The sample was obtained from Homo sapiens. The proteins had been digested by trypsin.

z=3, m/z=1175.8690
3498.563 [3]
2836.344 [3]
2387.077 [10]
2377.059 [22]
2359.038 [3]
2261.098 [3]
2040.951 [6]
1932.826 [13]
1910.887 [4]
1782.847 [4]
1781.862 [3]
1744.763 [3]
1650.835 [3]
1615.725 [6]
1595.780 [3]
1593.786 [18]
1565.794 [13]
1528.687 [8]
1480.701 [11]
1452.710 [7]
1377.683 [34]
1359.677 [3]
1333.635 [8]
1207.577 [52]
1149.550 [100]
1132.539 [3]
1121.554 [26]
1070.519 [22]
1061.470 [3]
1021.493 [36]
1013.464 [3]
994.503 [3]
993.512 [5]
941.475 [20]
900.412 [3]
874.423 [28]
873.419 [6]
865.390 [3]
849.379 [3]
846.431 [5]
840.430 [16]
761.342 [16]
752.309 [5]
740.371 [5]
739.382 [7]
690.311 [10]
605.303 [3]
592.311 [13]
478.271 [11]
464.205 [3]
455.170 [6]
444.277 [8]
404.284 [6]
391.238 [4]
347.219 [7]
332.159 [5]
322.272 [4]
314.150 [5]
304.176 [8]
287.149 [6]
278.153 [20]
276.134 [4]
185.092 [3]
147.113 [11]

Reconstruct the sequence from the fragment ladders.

Precursor m/z = 1175.8690, charge = 3+, neutral mass = 3524.585 Da.

y ladder as read from the C-terminus, with water plus a proton (19.018) as the base:
y1 147.113: +128.095 = K
y2 278.153: +131.040 = M
y3 391.238: +113.085 = L/I
y4 478.271: +87.033 = S
y5 592.311: +114.040 = N
y6 739.382: +147.071 = F
y7 840.430: +101.048 = T
y8 941.475: +101.045 = T
y9 1070.519: +129.044 = E
y10 1207.577: +137.058 = H
y12 1377.683: +170.106 = a gap (could be A + V, or G + L/I, in either order)
y13 1528.687: +151.004 = C(+47.98)
y14 1615.725: +87.038 = S
y15 1744.763: +129.038 = E
y17 1932.826: +188.063 = a gap (could be G + M, or S + T, in either order)
y(n) 2377.059: +444.233 = an open gap
Spacing between the final y ion and MH+: 1148.53 = an open gap

b series read N-terminus first; origin at a proton (1.007):
b2 304.176: +303.169 = a gap (could be F + R, in either order)
b3 464.205: +160.029 = C(+57.02)
b5 690.311: +226.106 = a gap (could be E + P, in either order)
b6 761.342: +71.031 = A
b7 874.423: +113.081 = L/I
b8 1021.493: +147.070 = F
b9 1149.550: +128.057 = Q
b11 1333.635: +184.085 = a gap (could be P + S, in either order)
b12 1480.701: +147.066 = F
b13 1593.786: +113.085 = L/I
b15 1781.862: +188.076 = a gap (could be G + M, or S + T, in either order)
b16 1910.887: +129.025 = E

That gives <303.169>C(cam)<226.106>ALFQ<184.085>FL<188.076>ESC(triox)<170.106>HETTFNSLMK; these steps do not settle the rest. Any L could be I.

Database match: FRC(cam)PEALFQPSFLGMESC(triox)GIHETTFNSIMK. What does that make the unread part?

- FR: calculated 303.170, observed 303.169
- PE: calculated 226.095, observed 226.106
- PS: calculated 184.085, observed 184.085
- GM: calculated 188.062, observed 188.076
- GI: calculated 170.106, observed 170.106
The peptide's calculated mass is 3524.587 Da.

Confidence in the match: very likely
Ion assignments: 147.113 y1; 185.092 PS internal; 276.134 FQ internal; 278.153 y2; 287.149 b2-17; 304.176 b2; 314.150 PSF-18 internal; 332.159 PSF internal; 391.238 y3; 464.205 b3; 478.271 y4; 592.311 y5; 690.311 b5; 739.382 y6; 761.342 b6; 840.430 y7; 846.431 a7; 874.423 b7; 941.475 y8; 1021.493 b8; 1070.519 y9; 1121.554 a9; 1132.539 b9-17; 1149.550 b9; 1207.577 y10; 1333.635 b11; 1359.677 y12-18; 1377.683 y12; 1452.710 a12; 1480.701 b12; 1528.687 y13; 1565.794 a13; 1593.786 b13; 1615.725 y14; 1650.835 b14; 1744.763 y15; 1781.862 b15; 1910.887 b16; 1932.826 y17; 2359.038 y21-18; 2377.059 y21